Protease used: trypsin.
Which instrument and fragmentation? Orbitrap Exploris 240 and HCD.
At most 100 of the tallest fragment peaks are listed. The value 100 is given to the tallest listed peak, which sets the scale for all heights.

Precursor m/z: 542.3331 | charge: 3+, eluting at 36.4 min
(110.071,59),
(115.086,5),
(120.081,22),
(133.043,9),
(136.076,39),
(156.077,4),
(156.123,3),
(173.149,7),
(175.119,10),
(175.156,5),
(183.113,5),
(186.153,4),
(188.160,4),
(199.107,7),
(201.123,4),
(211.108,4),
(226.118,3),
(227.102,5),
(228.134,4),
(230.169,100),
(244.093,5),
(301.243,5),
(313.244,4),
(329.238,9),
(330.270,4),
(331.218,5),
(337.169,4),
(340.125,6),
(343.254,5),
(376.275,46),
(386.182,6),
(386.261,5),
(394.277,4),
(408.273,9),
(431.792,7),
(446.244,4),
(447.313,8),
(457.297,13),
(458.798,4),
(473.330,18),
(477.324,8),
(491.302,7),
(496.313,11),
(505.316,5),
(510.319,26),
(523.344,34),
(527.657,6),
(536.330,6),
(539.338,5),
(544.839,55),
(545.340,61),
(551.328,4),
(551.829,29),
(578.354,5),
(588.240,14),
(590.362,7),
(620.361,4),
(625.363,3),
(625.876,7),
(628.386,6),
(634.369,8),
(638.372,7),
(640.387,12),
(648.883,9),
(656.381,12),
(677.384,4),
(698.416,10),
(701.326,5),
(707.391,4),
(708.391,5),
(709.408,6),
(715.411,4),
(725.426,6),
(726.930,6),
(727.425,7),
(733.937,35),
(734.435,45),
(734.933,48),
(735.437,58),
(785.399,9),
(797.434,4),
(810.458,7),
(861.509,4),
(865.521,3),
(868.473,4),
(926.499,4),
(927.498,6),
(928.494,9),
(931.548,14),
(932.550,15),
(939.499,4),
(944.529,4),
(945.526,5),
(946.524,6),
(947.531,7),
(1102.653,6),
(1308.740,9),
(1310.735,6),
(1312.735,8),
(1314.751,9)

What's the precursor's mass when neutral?
Neutral mass: 1623.977 Da; formula: (m/z − 1.00728) × 3.

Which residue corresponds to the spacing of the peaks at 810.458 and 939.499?
The residue matching the gap of 129.041 is glutamate (E), residue mass 129.043.

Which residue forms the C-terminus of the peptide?
The residue is lysine (K).

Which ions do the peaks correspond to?
immonium F	120.08
intact tag	230.17
a1	301.24
b1	329.24
y1	376.28
b3²⁺	408.27
b4²⁺	458.80
y2	523.34
p-H2O³⁺	536.33
b6²⁺	551.83
y3-H2O	620.36
b7²⁺	625.36
y3	638.37
y7²⁺	648.88
y4	709.41
y5	810.46
y6	939.50
b6	1102.65

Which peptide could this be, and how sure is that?
1. (tmt)-VK(tmt)ETADFK(tmt)	near certain, 99%

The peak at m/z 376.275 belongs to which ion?
Peak m/z 376.275 -> y1: the last residue (K), charge 1+.

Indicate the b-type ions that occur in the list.
b1, b3, b4, b6 and b7.

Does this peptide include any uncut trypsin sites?
The count is 1, after K2.